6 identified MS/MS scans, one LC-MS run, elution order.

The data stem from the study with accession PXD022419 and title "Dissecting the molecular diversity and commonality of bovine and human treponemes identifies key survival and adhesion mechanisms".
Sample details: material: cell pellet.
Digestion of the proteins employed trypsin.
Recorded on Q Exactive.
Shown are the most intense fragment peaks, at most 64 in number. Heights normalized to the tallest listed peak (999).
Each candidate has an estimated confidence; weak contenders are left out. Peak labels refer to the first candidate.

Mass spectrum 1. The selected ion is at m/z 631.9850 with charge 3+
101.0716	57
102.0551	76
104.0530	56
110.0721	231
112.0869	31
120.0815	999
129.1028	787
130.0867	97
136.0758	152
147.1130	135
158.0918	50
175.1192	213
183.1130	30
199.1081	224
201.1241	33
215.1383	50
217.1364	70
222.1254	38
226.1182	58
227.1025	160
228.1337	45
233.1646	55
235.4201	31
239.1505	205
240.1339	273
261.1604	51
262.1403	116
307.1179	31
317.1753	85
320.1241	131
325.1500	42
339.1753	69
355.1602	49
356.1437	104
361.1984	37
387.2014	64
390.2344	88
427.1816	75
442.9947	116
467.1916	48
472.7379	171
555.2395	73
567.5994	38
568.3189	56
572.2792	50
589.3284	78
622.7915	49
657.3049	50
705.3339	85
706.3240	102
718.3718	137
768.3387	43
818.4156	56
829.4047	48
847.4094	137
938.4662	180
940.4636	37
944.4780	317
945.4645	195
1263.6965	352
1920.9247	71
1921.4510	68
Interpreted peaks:
y1 +K: 147.1130
y2 +D: 262.1403
y3 +K: 390.2344
y5 +AQ: 589.3284
y6 +E: 718.3718
y7 +E: 847.4094
y8 +P: 944.4780
y8(2+): 472.7379
y1-18: 129.1028
y1-17: 130.0867
y7-18: 829.4047
b2-18: 239.1505
b2-17: 240.1339
b3-17: 355.1602
b6-18: 705.3339
b6-17: 706.3240
b7-18: 818.4156
a1: 101.0716
internal PE-28: 199.1081
internal PE: 227.1025
internal LN: 228.1337
internal FL-28: 233.1646
internal FL: 261.1604
internal DGF: 320.1241
internal PEE: 356.1437
internal PEEA: 427.1816
internal DGFF: 467.1916
internal PEEAQ: 555.2395
imm(E): 102.0551
imm(F): 120.0815
Likeliest peptide: QKDGFFLNPEEAQKDK
Confidence: 0.90

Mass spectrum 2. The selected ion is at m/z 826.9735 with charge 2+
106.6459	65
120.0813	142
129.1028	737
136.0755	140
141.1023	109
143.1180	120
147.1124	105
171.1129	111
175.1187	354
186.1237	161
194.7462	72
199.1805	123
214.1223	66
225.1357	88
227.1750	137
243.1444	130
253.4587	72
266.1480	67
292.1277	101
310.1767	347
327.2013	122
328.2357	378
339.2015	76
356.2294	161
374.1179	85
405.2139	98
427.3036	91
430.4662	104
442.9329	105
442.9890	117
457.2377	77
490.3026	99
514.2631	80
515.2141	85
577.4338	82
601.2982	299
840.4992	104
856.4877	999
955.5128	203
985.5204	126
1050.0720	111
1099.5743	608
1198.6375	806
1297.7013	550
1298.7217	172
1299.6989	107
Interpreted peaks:
y1 +R: 175.1187
y8: 856.4877
y9 +E: 985.5204
y10 +N: 1099.5743
y11 +V: 1198.6375
y12 +V: 1297.7013
b2 +GK: 186.1237
b3 +G: 243.1444
b4 +I: 356.2294
y4-17: 457.2377
b3-18: 225.1357
b4-17: 339.2015
a4: 328.2357
internal GI-28: 143.1180
internal GI: 171.1129
Likeliest peptide: GKGIVVNEPSVVAVER
Confidence: 0.99

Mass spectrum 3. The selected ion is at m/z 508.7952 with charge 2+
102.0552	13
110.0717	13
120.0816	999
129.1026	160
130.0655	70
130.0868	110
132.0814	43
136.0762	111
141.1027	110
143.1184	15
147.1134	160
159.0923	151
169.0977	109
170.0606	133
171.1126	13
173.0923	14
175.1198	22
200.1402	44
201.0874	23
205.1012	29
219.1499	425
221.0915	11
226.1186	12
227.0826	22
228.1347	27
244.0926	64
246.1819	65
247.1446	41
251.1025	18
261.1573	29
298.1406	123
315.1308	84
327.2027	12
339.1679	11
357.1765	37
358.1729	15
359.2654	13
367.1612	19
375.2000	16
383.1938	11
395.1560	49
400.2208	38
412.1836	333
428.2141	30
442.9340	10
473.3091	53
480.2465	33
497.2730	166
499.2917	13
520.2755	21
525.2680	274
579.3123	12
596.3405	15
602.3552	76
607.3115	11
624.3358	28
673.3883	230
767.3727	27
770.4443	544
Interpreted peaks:
y1 +K: 147.1134
y2 +V: 246.1819
y3 +I: 359.2654
y4 +N: 473.3091
y5 +E: 602.3552
y6 +A: 673.3883
y7 +P: 770.4443
b2 +VF: 247.1446
y1-18: 129.1026
y1-17: 130.0868
a2: 219.1499
internal PA-28: 141.1027
internal PA: 169.0977
internal AE-28: 173.0923
internal NI-28: 200.1402
internal AE: 201.0874
internal NI: 228.1347
internal EN: 244.0926
internal PAE: 298.1406
internal AEN: 315.1308
internal NIV: 327.2027
internal ENI-18: 339.1679
internal ENI: 357.1765
internal PAEN: 412.1836
internal AENI: 428.2141
internal PAENI: 525.2680
internal PAENIV: 624.3358
imm(E): 102.0552
imm(F): 120.0816
Likeliest peptide: VFPAENIVK
Confidence: 0.99

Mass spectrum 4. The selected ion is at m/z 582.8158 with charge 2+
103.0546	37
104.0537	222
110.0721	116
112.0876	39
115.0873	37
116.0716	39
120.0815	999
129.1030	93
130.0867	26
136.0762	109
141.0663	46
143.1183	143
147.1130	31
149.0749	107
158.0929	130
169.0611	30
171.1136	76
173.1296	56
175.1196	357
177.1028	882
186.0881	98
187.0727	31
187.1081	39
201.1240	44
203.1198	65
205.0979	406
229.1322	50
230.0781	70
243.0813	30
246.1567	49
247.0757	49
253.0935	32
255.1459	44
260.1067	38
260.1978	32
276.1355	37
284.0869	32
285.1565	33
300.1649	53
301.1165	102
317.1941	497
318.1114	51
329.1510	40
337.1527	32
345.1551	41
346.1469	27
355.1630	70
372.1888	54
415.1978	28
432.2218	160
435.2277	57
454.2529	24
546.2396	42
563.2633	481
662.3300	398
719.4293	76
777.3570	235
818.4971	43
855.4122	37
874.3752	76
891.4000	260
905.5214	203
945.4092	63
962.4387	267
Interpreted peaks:
y1 +R: 175.1196
y6: 719.4293
y7 +V: 818.4971
y8 +S: 905.5214
b2 +MQ: 260.1067
y1-17: 158.0929
b2-17: 243.0813
internal VNA: 285.1565
internal SVNA: 372.1888
imm(M): 104.0537
imm(R-17): 112.0876
imm(F): 120.0815
Likeliest peptide: MQSVNAVFIR
Confidence: 0.90
Further peaks fit a co-eluting peptide: GFANDVMDAAR, 2+, precursor 583.77. Ions: b2 205.0979, y2 246.1567, b3 276.1355, y3 317.1941, y4 432.2218, y5 563.2633, y6 662.3300, y7 777.3570, y8 891.4000, y9 962.4387

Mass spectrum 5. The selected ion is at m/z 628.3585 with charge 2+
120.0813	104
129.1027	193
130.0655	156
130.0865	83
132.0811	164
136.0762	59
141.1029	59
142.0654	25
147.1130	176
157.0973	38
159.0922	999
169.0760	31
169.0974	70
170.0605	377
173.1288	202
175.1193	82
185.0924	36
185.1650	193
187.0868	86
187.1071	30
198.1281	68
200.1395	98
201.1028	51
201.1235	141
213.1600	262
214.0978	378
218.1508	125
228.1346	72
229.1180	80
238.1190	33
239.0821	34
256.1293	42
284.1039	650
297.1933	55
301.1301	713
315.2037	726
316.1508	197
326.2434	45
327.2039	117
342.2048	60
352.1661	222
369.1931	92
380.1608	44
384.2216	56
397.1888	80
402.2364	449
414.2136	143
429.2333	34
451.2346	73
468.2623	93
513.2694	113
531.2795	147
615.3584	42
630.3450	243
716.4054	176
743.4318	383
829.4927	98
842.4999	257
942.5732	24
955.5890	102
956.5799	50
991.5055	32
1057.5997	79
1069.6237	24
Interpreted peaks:
y1 +K: 147.1130
y2 +A: 218.1508
y3 +P: 315.2037
y4 +S: 402.2364
y5 +E: 531.2795
y6 +V: 630.3450
y7 +I: 743.4318
y8 +V: 842.4999
y9 +L: 955.5890
y10 +N: 1069.6237
b2 +WN: 301.1301
b3 +L: 414.2136
y1-18: 129.1027
y1-17: 130.0865
y2-18: 200.1395
y2-17: 201.1235
y3-18: 297.1933
y4-18: 384.2216
y5-18: 513.2694
b2-17: 284.1039
b3-17: 397.1888
internal PA-28: 141.1029
internal SP-28: 157.0973
internal PA: 169.0974
internal SP: 185.0924
internal LV-28: 185.1650
internal LV: 213.1600
internal NL: 228.1346
internal VE: 229.1180
internal SPA-18: 238.1190
internal SPA: 256.1293
internal VES: 316.1508
internal LVI: 326.2434
internal NLV: 327.2039
internal IVE: 342.2048
internal IVES: 429.2333
imm(W): 159.0922
Likeliest peptide: WNLVIVESPAK
Confidence: 0.99

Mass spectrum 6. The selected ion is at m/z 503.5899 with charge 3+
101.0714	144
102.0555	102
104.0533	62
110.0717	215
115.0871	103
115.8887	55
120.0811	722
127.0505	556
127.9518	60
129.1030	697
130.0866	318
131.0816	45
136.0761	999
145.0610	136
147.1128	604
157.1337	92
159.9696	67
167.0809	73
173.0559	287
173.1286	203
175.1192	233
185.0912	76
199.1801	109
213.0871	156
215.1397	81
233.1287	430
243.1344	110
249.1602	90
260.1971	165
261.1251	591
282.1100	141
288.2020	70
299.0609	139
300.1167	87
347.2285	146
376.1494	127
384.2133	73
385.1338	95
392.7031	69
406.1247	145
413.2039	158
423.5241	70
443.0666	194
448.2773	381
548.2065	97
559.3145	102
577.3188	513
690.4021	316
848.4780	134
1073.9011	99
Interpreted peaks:
y1 +K: 147.1128
y2 +I: 260.1971
y3 +S: 347.2285
y4 +T: 448.2773
y5 +E: 577.3188
y6 +I: 690.4021
y8 +SA: 848.4780
b2 +GD: 173.0559
b4 +DP: 385.1338
y1-18: 129.1030
y1-17: 130.0866
y5-18: 559.3145
a2: 145.0610
internal DPY: 376.1494
imm(E): 102.0555
imm(Y): 136.0761
Likeliest peptide: GDDPYISAIETSIK
Confidence: 0.99